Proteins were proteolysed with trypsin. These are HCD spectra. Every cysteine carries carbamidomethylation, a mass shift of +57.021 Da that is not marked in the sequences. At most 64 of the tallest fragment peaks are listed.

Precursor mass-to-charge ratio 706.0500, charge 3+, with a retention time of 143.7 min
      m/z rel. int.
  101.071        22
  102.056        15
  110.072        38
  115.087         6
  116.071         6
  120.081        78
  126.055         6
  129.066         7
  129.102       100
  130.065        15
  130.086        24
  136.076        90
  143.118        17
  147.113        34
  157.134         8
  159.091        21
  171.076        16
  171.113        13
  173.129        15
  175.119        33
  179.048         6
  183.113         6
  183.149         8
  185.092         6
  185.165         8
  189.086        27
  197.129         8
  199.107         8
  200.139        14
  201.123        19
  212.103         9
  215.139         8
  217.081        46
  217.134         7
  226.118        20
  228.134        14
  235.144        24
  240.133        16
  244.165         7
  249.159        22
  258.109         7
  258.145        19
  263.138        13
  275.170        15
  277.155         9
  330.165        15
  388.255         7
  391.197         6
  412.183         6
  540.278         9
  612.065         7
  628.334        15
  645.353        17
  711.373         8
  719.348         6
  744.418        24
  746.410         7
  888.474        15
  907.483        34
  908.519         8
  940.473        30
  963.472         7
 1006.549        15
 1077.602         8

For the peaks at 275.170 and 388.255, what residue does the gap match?
gap=113.085; residue=leucine or isoleucine (L/I); residue mass=113.084

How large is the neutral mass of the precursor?
2115.128 Da, i.e. (m/z − 1.00728) × 3.

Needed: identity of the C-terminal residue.
K, lysine.

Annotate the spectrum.
147.113 [y1 +K], 275.170 [y2 +Q], 388.255 [y3 +L], 645.353 [y5 +QE], 744.418 [y6 +V], 907.483 [y7 +Y], 1006.549 [y8 +V], 1077.602 [y9 +A], 217.081 [b2 +SE], 330.165 [b3 +L], 940.473 [b9], 129.102 [y1-18], 130.086 [y1-17], 258.145 [y2-17], 628.334 [y5-17], 189.086 [a2], 391.197 [int(YVQ)], 412.183 [int(GPQE)], 101.071 [imm. Q], 102.056 [imm. E], 136.076 [imm. Y]

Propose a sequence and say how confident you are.
SELAKGPQEVAVYVQELQK [99%]

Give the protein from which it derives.
Early endosome antigen 1 (EEA1, Q15075), residues 274 to 292.

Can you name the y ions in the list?
y1, y2, y3, y5, y6, y7, y8 and y9.

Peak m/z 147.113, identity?
The peak at m/z 147.113 is the ion y1, which here means the last residue (K), charge 1+.

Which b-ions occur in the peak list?
b2, b3 and b9.